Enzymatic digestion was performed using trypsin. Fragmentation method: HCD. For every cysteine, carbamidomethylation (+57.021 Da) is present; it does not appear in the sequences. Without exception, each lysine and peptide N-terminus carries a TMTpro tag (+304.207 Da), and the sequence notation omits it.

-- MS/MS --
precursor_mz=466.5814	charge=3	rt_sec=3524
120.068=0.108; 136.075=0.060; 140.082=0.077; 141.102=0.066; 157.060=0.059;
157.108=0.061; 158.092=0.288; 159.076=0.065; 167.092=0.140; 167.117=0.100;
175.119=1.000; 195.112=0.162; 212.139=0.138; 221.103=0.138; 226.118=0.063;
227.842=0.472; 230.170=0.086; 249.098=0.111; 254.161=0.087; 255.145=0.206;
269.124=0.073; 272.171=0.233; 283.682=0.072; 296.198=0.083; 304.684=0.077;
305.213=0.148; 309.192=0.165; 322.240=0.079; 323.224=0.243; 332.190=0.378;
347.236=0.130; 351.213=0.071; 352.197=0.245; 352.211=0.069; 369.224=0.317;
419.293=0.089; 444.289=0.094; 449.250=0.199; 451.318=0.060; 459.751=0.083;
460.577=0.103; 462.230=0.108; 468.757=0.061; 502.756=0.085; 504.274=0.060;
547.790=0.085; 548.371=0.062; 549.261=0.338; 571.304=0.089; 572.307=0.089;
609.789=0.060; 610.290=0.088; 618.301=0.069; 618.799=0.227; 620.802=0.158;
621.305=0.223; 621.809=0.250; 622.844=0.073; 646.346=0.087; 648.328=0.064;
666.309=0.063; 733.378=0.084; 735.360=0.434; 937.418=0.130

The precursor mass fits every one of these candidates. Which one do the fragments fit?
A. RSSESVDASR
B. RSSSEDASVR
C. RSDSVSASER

Candidate C. How many b and y ions match? 2 for A, 2 for B and 10 for C.

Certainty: high
Fragment assignments: 175.119 y1, 462.230 y4, 549.261 y5, 648.328 y6, 735.360 y7, 937.418 y9, 332.190 b3^2, 468.757 b6^2, 504.274 b7^2, 547.790 b8^2, 157.108 y1-H2O, 158.092 y1-NH3, 646.346 b3-NH3, 733.378 b4-NH3, 459.751 b6-H2O^2, 460.577 precursor-H2O^3, 305.213 intact tag